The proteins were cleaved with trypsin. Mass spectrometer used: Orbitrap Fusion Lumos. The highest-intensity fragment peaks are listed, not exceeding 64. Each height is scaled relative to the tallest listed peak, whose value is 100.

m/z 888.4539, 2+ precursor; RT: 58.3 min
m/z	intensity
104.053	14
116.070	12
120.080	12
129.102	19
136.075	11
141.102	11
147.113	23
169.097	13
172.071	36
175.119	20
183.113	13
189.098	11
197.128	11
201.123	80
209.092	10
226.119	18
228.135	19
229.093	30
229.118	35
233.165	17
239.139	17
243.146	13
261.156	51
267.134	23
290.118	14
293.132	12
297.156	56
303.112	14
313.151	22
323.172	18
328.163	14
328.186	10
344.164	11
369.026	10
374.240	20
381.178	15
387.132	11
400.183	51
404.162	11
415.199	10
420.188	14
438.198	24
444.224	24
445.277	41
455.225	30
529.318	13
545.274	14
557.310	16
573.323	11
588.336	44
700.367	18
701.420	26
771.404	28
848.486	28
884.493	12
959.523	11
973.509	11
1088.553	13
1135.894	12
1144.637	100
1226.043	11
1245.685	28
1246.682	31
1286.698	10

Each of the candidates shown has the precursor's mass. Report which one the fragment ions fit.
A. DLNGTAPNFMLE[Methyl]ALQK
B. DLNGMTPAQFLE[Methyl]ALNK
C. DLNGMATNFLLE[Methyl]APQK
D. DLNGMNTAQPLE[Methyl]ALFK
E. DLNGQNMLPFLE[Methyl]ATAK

DLNGMTPAQFLE[Methyl]ALNK, listed as B.

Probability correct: 0.90
Marked peaks:
1144.637	y10
201.123	a2
297.156	PAQ internal
400.183	b4
261.156	y2
588.336	y5
445.277	y4
172.071	NG internal
229.118	b2
1246.682	y11+i
848.486	y7
1245.685	y11
701.420	y6
444.224	PAQF internal
147.113	y1
374.240	y3
228.135	LN internal
129.102	y1-18
700.367	PAQFLE[Methyl] internal
557.310	PAQFL internal
303.112	NGM internal
290.118	GMT internal
104.053	imm. M
169.097	PA internal
243.146	y2-18
120.080	imm. F
404.162	NGMT internal
959.523	y8-17
141.102	PA-28 internal
328.186	LE[Methyl]A internal